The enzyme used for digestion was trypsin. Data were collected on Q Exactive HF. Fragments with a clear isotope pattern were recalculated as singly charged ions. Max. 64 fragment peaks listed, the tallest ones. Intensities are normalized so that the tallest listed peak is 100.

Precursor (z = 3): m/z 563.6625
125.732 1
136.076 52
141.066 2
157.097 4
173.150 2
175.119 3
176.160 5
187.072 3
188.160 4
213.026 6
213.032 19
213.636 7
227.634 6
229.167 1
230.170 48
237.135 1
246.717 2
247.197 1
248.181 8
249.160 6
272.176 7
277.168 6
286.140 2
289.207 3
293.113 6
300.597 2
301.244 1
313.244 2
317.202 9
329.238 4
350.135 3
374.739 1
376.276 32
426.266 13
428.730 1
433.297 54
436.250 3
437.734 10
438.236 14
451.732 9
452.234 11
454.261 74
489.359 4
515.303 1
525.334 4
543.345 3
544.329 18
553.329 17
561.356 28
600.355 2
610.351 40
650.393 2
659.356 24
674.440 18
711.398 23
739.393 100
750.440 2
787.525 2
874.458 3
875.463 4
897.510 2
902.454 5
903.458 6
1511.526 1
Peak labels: no ion series assigned
Rank 1: unassigned